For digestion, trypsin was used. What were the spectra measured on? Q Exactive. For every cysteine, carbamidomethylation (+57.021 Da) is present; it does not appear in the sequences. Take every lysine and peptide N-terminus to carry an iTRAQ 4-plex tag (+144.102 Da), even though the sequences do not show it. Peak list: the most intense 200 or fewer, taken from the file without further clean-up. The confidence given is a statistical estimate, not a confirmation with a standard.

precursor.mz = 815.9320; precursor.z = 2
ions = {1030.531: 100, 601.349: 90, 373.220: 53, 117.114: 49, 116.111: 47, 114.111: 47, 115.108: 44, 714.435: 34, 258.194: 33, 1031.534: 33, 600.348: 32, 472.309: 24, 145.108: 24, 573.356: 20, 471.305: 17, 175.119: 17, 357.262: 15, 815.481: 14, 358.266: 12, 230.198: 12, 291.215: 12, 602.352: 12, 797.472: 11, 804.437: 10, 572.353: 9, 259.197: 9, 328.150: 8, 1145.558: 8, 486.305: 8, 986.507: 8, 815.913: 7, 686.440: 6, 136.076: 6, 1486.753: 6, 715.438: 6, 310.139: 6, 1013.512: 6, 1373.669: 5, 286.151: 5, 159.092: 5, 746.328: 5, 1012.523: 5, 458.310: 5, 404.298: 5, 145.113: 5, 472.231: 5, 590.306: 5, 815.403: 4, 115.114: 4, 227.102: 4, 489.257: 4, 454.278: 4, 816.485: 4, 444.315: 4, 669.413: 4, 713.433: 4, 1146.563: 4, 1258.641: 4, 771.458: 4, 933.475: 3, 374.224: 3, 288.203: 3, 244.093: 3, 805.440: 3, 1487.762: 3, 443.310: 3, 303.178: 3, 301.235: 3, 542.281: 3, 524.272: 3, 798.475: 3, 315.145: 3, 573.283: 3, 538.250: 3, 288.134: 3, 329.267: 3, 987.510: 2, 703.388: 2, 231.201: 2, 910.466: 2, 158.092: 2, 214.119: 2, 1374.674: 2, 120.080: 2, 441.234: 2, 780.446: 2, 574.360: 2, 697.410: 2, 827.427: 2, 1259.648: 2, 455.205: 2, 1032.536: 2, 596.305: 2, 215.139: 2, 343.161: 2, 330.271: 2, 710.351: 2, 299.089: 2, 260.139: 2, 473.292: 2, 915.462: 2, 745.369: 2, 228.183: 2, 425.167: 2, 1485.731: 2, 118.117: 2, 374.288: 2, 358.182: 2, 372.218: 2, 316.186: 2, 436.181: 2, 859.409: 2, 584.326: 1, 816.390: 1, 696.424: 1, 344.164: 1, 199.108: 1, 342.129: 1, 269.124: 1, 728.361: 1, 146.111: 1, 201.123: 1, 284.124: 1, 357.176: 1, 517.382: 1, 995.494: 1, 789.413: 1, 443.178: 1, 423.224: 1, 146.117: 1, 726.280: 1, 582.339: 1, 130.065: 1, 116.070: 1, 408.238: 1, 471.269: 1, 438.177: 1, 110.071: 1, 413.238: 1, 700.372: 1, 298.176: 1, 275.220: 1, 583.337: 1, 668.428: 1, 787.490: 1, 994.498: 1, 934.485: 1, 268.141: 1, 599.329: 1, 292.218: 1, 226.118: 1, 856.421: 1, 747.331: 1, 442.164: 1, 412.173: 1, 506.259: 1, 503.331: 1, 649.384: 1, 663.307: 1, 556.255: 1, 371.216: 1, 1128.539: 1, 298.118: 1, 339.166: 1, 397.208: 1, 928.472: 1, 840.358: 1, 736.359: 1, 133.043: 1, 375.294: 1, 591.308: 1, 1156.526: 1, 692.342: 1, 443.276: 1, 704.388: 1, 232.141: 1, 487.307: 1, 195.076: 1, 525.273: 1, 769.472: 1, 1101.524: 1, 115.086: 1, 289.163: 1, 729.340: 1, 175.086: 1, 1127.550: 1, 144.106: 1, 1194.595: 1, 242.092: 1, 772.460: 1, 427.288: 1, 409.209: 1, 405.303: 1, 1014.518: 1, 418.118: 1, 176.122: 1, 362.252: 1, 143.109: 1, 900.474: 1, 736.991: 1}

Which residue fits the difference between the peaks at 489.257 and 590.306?
Gap of 101.049 observed, consistent with residue mass 101.048 for threonine (T).

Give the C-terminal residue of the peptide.
Arginine, symbol R.

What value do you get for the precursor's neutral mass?
1629.849 Da, found by subtracting 1.00728 from the m/z and multiplying the difference by 2.

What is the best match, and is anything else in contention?
1) LDIDPETITWQR | almost certain

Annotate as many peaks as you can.
114.11 tag reporter
115.11 tag reporter
115.11 tag reporter
116.11 tag reporter
117.11 tag reporter
118.12 tag reporter isotope
145.11 tag ion
146.11 tag ion isotope
158.09 y1-NH3
159.09 imm W
175.12 y1
176.12 y1 isotope
199.11 PE-CO internal
215.14 TI internal
227.10 PE internal
230.20 a1
231.20 a1 isotope
258.19 b1
259.20 b1 isotope
260.14 TW-CO internal
286.15 y2-NH3
288.13 TW internal
298.18 TIT-H2O internal
303.18 y2
310.14 PET-H2O internal
315.15 WQ internal
316.19 TIT internal
328.15 PET internal
342.13 DPE internal
373.22 b2
374.22 b2 isotope
441.23 PETI internal
443.18 DPET internal
458.31 a3
472.23 y3-NH3
486.31 b3
487.31 b3 isotope
489.26 y3
542.28 PETIT internal
573.28 y9++
590.31 y4
591.31 y4 isotope
703.39 y5
704.39 y5 isotope
728.36 PETITW internal
804.44 y6
805.44 y6 isotope
827.43 b6
900.47 a7
910.47 b7-H2O
915.46 y7-H2O
928.47 b7
933.48 y7
934.49 y7 isotope
1012.52 y8-H2O
1013.51 y8-NH3
1014.52 y8-NH3 isotope
1030.53 y8
1031.53 y8 isotope
1032.54 y8 2nd isotope
1127.55 y9-H2O
1128.54 y9-NH3
1145.56 y9
1146.56 y9 isotope
1258.64 y10
1259.65 y10 isotope
1373.67 y11
1374.67 y11 isotope

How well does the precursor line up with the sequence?
Theory gives m/z 815.9315; the error is then +0.6 ppm.

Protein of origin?
C-1-tetrahydrofolate synthase, cytoplasmic (Mthfd1, Q922D8), residues 521 to 532.

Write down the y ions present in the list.
y1, y2, y3, y4, y5, y6, y7, y8, y9, y10 and y11.

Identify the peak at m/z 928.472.
Identity of m/z 928.472: b7 - the first 7 residues (LDIDPET), charge 1+.